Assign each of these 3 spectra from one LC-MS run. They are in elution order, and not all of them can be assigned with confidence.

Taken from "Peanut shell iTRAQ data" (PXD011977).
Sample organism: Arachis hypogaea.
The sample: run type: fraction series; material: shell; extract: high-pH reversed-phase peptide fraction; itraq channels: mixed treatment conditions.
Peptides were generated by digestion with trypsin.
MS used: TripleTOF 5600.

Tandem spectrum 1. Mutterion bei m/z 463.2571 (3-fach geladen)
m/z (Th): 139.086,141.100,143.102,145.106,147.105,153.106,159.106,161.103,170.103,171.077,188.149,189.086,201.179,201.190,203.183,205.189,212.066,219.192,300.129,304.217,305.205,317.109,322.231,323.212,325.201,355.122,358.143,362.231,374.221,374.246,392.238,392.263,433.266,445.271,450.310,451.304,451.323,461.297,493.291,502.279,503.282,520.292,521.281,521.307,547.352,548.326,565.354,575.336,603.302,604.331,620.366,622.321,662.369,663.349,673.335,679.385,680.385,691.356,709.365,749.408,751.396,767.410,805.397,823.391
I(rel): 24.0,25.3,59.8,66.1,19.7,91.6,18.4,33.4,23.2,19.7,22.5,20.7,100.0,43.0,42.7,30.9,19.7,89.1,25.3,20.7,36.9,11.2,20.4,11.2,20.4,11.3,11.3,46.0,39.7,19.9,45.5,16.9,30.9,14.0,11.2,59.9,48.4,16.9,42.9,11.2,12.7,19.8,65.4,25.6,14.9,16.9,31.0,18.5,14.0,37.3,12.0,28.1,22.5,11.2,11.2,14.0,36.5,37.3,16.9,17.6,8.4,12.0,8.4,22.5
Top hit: (+304.21)-SETSNNK(+304.21)
Chance of being right: 95%
Next best: nothing close
Share of listed intensity explained: 27%
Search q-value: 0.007
Peak labels:
| m/z | ion |
|---|---|
| 305.205 | cleaved tag |
| 392.238 | b1 |
| 451.323 | y1 |
| 493.291 | a2 |
| 503.282 | b2-H2O |
| 521.281 | b2 |
| 548.326 | y2-NH3 |
| 565.354 | y2 |
| 604.331 | b3-H2O |
| 622.321 | b3 |
| 662.369 | y3-NH3 |
| 679.385 | y3 |
| 691.356 | b4-H2O |
| 709.365 | b4 |
| 749.408 | y4-NH3 |
| 805.397 | b5-H2O |
| 823.391 | b5 |

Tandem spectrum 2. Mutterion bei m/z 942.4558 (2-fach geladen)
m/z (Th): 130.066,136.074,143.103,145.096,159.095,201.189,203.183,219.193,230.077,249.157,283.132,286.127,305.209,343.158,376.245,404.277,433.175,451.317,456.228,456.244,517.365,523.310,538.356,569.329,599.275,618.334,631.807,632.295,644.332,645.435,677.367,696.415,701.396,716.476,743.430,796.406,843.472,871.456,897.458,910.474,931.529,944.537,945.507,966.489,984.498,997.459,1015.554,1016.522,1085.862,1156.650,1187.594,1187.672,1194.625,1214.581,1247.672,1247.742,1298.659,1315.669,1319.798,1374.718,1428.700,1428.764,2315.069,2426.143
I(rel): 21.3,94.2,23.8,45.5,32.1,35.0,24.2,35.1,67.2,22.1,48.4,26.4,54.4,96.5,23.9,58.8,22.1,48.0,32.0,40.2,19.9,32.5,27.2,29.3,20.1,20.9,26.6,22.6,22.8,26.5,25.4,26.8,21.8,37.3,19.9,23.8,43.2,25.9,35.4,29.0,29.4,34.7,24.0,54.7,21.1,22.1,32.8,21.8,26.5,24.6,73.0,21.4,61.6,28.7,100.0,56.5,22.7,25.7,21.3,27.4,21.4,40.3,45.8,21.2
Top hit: unassigned

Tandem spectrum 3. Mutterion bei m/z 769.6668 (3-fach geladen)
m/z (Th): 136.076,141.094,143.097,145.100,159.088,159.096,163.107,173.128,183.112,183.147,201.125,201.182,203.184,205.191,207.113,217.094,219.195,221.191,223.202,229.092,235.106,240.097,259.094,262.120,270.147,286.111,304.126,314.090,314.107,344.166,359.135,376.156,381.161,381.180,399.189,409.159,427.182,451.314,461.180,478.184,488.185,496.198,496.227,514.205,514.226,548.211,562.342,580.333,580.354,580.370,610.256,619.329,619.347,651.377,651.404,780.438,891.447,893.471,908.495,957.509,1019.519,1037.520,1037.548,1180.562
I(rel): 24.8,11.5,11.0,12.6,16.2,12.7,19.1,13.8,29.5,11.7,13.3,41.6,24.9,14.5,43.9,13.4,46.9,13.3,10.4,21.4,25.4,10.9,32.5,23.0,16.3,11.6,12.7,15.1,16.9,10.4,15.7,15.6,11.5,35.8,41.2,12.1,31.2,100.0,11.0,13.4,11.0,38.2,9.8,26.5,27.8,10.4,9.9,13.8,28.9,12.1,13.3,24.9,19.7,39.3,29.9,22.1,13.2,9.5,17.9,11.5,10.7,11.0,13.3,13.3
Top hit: unassigned